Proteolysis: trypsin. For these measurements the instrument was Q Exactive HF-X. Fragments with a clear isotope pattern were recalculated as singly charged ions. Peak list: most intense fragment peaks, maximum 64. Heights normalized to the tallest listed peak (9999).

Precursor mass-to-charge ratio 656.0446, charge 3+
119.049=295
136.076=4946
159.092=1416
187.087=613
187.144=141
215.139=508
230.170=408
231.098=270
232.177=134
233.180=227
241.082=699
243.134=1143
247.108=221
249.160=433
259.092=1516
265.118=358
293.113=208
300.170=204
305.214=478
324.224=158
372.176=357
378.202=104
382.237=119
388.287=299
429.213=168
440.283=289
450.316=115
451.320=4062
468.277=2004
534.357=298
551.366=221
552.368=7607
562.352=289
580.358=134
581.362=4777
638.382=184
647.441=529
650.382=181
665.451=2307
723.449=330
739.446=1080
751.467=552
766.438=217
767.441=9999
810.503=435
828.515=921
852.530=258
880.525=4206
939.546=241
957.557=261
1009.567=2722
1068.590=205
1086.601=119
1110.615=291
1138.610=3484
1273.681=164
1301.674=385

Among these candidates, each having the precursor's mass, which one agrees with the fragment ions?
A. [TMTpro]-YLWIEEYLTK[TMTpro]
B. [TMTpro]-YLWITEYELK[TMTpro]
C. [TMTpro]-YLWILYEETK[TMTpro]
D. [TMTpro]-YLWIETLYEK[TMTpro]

Which one? A, [TMTpro]-YLWIEEYLTK[TMTpro].

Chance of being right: 99%
Peak labels:
mz,ion
136.076,immonium Y
159.092,immonium W
187.144,internal LT-CO
215.139,internal LT
231.098,internal EE-CO
241.082,internal EE-H2O
243.134,internal IE
259.092,internal EE
265.118,internal EY-CO
293.113,internal EY
300.170,internal LW
305.214,tag ion
324.224,y3-H2O++
372.176,internal IEE
378.202,internal YLT
429.213,internal WIE
440.283,a1
451.320,y1
468.277,b1
534.357,y2-H2O
552.368,y2
581.362,b2
647.441,y3-H2O
665.451,y3
739.446,a3
767.441,b3
810.503,y4-H2O
828.515,y4
852.530,a4
880.525,b4
939.546,y5-H2O
957.557,y5
1009.567,b5
1068.590,y6-H2O
1086.601,y6
1110.615,a6
1138.610,b6
1273.681,a7
1301.674,b7